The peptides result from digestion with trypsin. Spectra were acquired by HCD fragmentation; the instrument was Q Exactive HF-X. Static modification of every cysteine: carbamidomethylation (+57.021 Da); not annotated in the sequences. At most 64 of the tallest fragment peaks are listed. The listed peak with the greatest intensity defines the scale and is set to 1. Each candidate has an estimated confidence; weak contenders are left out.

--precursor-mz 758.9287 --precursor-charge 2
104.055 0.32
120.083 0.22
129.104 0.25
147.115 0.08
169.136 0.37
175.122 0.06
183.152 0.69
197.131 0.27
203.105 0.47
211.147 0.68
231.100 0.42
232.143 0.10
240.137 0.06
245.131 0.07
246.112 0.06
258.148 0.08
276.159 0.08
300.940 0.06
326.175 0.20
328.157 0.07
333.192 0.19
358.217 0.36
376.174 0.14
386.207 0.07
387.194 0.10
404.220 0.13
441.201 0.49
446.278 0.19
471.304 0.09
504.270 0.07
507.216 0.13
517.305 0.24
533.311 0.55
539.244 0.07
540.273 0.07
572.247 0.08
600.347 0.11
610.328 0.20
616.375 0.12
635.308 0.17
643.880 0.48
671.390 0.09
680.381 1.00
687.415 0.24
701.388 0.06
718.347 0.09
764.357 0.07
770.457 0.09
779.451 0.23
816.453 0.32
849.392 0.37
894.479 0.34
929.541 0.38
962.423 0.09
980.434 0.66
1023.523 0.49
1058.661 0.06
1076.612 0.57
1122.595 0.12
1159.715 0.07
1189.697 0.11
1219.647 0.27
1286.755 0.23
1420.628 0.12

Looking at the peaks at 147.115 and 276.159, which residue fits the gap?
The match is glutamate (E): gap 129.044, residue mass 129.043.

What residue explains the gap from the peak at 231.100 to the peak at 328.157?
The gap amounts to 97.057; the matching residue is proline (P) at residue mass 97.053.

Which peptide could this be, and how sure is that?
TEPLFLEAVLQEK
Probability correct: 99%

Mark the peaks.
{"immonium F": 120.083, "y1-H2O": 129.104, "y1": 147.115, "a2": 203.105, "b2": 231.100, "y2-H2O": 258.148, "y2": 276.159, "b3": 328.157, "int(PLF)": 358.217, "y3-H2O": 386.207, "y3-NH3": 387.194, "y3": 404.220, "int(PLFL)": 471.304, "y4": 517.305, "int(PLFLE)": 600.347, "y5": 616.375, "y11++": 643.880, "y6": 687.415, "y7": 816.453, "y8": 929.541, "y9": 1076.612, "y10": 1189.697, "y11": 1286.755}